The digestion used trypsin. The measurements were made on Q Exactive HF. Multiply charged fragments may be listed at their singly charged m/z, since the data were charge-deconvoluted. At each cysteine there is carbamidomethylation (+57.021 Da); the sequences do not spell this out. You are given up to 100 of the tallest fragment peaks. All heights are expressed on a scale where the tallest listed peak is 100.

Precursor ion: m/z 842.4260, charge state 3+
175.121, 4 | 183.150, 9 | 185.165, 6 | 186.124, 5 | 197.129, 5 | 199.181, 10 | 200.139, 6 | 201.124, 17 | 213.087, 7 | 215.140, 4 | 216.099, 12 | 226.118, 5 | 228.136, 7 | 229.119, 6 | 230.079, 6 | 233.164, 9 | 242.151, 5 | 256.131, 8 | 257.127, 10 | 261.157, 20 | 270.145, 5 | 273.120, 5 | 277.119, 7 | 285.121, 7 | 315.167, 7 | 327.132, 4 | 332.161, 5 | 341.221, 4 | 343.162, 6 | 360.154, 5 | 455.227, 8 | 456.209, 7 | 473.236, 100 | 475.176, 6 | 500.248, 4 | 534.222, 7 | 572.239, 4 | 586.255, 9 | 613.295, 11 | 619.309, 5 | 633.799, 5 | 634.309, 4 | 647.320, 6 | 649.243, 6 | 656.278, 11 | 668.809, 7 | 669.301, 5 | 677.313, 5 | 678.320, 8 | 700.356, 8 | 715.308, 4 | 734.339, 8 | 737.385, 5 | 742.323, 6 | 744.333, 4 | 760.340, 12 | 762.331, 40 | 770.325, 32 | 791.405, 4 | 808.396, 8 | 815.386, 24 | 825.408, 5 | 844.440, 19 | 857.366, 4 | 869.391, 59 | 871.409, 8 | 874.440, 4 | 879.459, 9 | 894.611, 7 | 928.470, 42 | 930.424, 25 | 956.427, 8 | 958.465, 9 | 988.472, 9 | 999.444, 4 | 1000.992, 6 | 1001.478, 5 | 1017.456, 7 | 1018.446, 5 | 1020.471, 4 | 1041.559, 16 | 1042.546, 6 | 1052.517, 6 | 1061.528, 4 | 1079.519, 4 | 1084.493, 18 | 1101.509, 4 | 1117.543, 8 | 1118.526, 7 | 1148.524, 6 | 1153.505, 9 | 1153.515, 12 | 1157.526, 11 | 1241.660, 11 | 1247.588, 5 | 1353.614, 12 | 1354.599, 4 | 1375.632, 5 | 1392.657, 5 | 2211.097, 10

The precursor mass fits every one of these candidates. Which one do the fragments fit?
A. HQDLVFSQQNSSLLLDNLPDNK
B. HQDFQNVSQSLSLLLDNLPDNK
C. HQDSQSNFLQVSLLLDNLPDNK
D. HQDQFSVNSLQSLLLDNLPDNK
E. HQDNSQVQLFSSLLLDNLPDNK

Choice B, HQDFQNVSQSLSLLLDNLPDNK. Per candidate, the matched b and y ions number 7 for A, 13 for B, 7 for C, 9 for D and 7 for E.

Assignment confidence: 99%
Labelled peaks: y_2 = 261.157, y_4 = 473.236, y_6 = 700.356, y_7 = 815.386, y_8 = 928.470, y_9 = 1041.559, y_11 = 1241.660, b_5 = 656.278, b_6 = 770.325, b_7 = 869.391, b_8 = 956.427, b_9 = 1084.493, b_10++ = 586.255, y_4-H2O = 455.227, y_4-NH3 = 456.209, b_9-NH3++ = 534.222, b_10-H2O = 1153.505, b_11-H2O++ = 633.799, b_12-H2O = 1353.614, b_12-NH3 = 1354.599, b_12-H2O++ = 677.313, b_13-NH3++ = 734.339, a_6 = 742.323, internal-NL-CO = 200.139, internal-SL = 201.124, internal-PD = 213.087, internal-SQ = 216.099, internal-NL = 228.136, internal-LD = 229.119, internal-DN = 230.079, internal-VSQ = 315.167, internal-PDN = 327.132, internal-LDN = 343.162